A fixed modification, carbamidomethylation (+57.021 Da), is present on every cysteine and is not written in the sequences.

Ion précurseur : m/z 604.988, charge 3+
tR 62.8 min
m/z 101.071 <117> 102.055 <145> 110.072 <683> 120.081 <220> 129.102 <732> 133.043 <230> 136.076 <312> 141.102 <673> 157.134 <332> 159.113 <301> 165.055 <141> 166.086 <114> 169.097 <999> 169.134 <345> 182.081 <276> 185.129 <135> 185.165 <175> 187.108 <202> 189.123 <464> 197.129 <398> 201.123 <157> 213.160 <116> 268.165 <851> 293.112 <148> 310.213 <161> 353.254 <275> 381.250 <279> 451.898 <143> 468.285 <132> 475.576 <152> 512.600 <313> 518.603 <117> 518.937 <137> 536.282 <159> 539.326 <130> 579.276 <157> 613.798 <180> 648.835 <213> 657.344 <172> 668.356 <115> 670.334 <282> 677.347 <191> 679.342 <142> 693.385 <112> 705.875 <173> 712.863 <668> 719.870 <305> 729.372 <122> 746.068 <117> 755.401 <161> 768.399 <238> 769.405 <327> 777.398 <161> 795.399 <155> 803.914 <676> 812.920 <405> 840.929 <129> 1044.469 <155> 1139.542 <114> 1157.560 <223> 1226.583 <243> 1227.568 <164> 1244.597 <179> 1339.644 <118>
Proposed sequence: APVISAEKAYHEQLSVA, very strong, 99%
PTMs: none; Theoretical neutral mass: 1811.9418 Da; Explained intensity: 55%; Bond coverage: 9 of 16; Measured neutral mass: 1811.942 Da; Peptide ends: one end was not made by the enzyme
Peak labels: 101.071 = imm(Q), 102.055 = imm(E), 110.072 = imm(H), 136.076 = imm(Y), 141.102 = a2, 159.113 = internal SV-28, 169.097 = b2, 169.134 = internal PV-28, 185.165 = internal VI-28, 187.108 = internal SV, 189.123 = y2, 197.129 = internal PV, 201.123 = internal IS, 213.160 = internal VI, 268.165 = b3, 310.213 = internal PVI, 353.254 = a4, 381.250 = b4, 468.285 = b5, 648.835 = b12^2, 668.356 = b7, 712.863 = b13^2, 769.405 = b14^2, 803.914 = b15-18^2, 812.920 = b15^2

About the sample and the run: Material from Homo sapiens was analysed. The sample: material: prefrontal cortex, sarkosyl-insoluble filament extract; clinical group: FTLD-TDP type C; extract: sarkosyl-insoluble, chymotrypsin digest; fraction: 3. The digest was prepared with chymotrypsin. Setup: Q Exactive Plus, HCD.